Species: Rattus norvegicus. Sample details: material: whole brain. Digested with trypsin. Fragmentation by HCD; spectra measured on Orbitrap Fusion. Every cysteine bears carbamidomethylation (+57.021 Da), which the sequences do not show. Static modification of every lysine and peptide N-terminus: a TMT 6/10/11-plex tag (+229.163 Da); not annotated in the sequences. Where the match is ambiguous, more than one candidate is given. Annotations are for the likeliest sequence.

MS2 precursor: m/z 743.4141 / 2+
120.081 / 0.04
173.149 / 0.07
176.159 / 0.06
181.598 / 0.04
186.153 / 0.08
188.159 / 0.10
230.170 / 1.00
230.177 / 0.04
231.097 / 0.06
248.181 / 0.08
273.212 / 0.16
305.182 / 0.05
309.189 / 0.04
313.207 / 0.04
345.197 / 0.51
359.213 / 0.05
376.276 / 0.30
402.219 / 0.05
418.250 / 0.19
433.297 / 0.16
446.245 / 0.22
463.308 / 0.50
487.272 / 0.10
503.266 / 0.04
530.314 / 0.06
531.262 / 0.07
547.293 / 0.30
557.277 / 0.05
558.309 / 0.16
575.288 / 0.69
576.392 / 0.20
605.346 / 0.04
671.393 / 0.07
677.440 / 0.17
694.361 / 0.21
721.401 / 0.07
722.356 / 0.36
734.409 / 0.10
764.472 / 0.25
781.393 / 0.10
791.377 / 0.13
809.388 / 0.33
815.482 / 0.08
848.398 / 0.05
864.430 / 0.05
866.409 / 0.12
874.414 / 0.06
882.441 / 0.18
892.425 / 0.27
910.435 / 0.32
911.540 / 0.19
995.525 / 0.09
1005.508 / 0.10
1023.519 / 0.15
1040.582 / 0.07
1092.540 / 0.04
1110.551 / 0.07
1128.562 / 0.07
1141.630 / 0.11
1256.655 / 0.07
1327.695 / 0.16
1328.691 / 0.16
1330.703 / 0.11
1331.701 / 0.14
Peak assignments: 376.28: y1 +K, 463.31: y2 +S, 576.39: y3 +I, 677.44: y4 +T, 764.47: y5 +S, 911.54: y6 +F, 1040.58: y7 +E, 1141.63: y8 +T, 345.20: b1 +D, 446.25: b2 +T, 575.29: b3 +E, 722.36: b4 +F, 809.39: b5 +S, 910.44: b6 +T, 1023.52: b7 +I, 1110.55: b8 +S, 557.28: b3-H2O, 791.38: b5-H2O, 892.43: b6-H2O, 1005.51: b7-H2O, 1092.54: b8-H2O, 418.25: a2, 547.29: a3, 694.36: a4, 781.39: a5, 882.44: a6, 995.53: a7, 734.41: parent-H2O(2+), 231.10: int TE, 120.08: F immonium, 230.17: cleaved tag
Peptide: DTEFSTISK [high, 99%]
Chemical formula: C60[13C]8H110N12[15N]2O22; Calculated monoisotopic mass: 1484.8128 Da; Error: +0.6 ppm; Intensity explained: 73%; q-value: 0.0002; Source protein: Gamma-aminobutyric acid receptor subunit alpha-3 (Gabra3, P20236); Precursor neutral mass: 1484.814 Da; Order taken from the database: none